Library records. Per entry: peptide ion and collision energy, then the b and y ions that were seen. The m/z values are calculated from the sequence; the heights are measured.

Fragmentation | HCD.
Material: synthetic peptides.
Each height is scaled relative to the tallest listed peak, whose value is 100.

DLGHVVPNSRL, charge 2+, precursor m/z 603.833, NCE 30
• 586.331/100 "y5+"
• 685.399/82 "y6+"
• 784.468/71 "y7+"
• 423.199/57 "b4+"
• 522.267/48 "b5+"
• 489.778/40 "y9++"
• 461.267/38 "y8++"
• 621.336/34 "b6+"
• 546.320/19 "y10++"
• 229.118/8 "b2+"
• 978.548/8 "y9+"
• 538.286/5 "b10++"
• 921.526/4 "y8+"
• 489.278/3 "y4+"
• 286.140/2 "b3+"

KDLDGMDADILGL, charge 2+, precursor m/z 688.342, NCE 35
• 961.393/100 "b9+"
• 189.123/55 "y2+"
• 1074.477/53 "b10+"
• 132.102/28 "y1+"
• 472.240/17 "b4+"
• 775.329/16 "b7+"
• 302.207/14 "y3+"
• 660.302/14 "b6+"
• 846.366/10 "b8+"
• 357.213/9 "b3+"
• 244.129/6 "b2+"
• 1187.561/6 "b11+"
• 481.200/5 "b9++"
• 529.262/4 "b5+"
• 388.168/3 "b7++"
• 1244.583/3 "b12+"
• 423.687/2 "b8++"

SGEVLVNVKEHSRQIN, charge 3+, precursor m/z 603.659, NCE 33
• 718.902/100 "y12++"
• 662.360/90 "y11++"
• 274.103/79 "b3+"
• 768.436/55 "y13++"
• 612.826/38 "y10++"
• 145.061/24 "b2+"
• 133.061/21 "y1+"
• 373.172/18 "b4+"
• 754.395/15 "y6+"
• 832.958/15 "y14++"
• 883.438/15 "y7+"
• 861.468/14 "y15++"
• 1011.533/14 "y8+"
• 555.804/11 "y9++"
• 617.337/10 "y5+"
• 374.203/8 "y3+"
• 506.270/8 "y8++"
• 486.256/6 "b5+"
• 1224.644/6 "y10+"
• 530.305/4 "y4+"

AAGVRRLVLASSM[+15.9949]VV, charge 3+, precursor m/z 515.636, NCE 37
• 591.359/100 "b12++"
• 664.877/70 "b13++"
• 547.843/24 "b11++"
• 118.086/22 "y1+"
• 504.327/16 "b10++"
• 468.809/15 "b9++"
• 217.155/12 "y2+"
• 623.869/6 "y11++"
• 299.171/4 "b4+"
• 611.374/4 "b6+"
• 143.081/2 "b2+"
• 412.267/2 "b8++"
• 306.190/1 "b6++"
• 714.411/1 "b14++"

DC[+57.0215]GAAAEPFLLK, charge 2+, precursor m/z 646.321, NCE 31
• 617.402/100 "y5+"
• 333.086/87 "b3+"
• 1016.578/84 "y10+"
• 888.519/83 "y8+"
• 817.482/62 "y7+"
• 276.065/52 "b2+"
• 404.123/32 "b4+"
• 959.556/23 "y9+"
• 746.445/22 "y6+"
• 260.197/18 "y2+"
• 373.281/16 "y3+"
• 475.161/16 "b5+"
• 147.113/13 "y1+"
• 546.198/7 "b6+"
• 520.349/4 "y4+"
• 675.240/4 "b7+"
• 588.808/2 "y11++"

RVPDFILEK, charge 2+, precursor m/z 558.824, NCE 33
• 728.409/100 "b6+"
• 615.325/92 "b5+"
• 468.257/62 "b4+"
• 147.113/54 "y1+"
• 841.493/51 "b7+"
• 276.155/35 "y2+"
• 970.536/35 "b8+"
• 389.239/28 "y3+"
• 649.392/10 "y5+"
• 256.177/7 "b2+"
• 364.708/6 "b6++"
• 861.472/6 "y7+"
• 502.324/4 "y4+"
• 421.250/2 "b7++"
• 431.239/2 "y7++"
• 960.540/2 "y8+"
• 308.166/1 "b5++"

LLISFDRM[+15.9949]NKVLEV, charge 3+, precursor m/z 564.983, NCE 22
• 733.887/100 "y12++"
• 677.345/30 "y11++"
• 227.175/27 "b2+"
• 790.429/11 "y13++"
• 788.432/5 "b13++"
• 633.829/4 "y10++"
• 340.259/3 "b3+"
• 118.086/2 "y1+"
• 723.911/2 "b12++"
• 560.295/1 "y9++"

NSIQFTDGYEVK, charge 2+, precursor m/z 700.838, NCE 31
• 958.452/100 "y8+"
• 1086.510/64 "y9+"
• 811.383/60 "y7+"
• 202.082/58 "b2+"
• 315.166/52 "b3+"
• 595.309/43 "y5+"
• 710.336/26 "y6+"
• 1199.594/20 "y10+"
• 246.181/19 "y2+"
• 147.113/17 "y1+"
• 375.224/12 "y3+"
• 443.225/6 "b4+"
• 538.287/5 "y4+"
• 590.293/3 "b5+"